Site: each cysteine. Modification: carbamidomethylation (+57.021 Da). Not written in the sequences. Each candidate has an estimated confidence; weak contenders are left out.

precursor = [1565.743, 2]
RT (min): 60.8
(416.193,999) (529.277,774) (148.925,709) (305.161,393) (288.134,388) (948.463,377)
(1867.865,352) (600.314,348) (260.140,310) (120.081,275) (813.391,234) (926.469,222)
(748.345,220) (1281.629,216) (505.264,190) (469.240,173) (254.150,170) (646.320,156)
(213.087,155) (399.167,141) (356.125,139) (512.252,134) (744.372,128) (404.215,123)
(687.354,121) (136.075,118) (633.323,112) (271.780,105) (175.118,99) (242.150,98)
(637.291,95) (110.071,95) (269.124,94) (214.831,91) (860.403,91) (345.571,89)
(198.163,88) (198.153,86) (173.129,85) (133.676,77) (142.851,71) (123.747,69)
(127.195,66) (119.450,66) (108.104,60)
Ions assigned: 120.081 imm. F, 213.087 internal-PD, 242.150 internal-QL, 260.140 a2, 288.134 b2, 399.167 b3-17, 404.215 y4, 416.193 b3, 505.264 y5, 512.252 b4-17, 529.277 b4, 600.314 b5, 633.323 y6, 687.354 b6, 744.372 b7, 748.345 y7, 813.391 b8-18, 926.469 b9-18, 948.463 y9, 1281.629 y12, 1867.865 y18
Peptide candidates:
  (+26)-NFQLASGSLFTAPDASTDFSVTVDQTGAEK (confidence 40%)
  something unlisted (confidence 60%)
Observed mass: 3129.471 Da

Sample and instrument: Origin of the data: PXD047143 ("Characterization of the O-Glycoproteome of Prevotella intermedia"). Biological source: Prevotella intermedia ATCC 25611 = DSM 20706. Enzyme used for proteolysis: trypsin. The spectra were recorded on Orbitrap Fusion Lumos.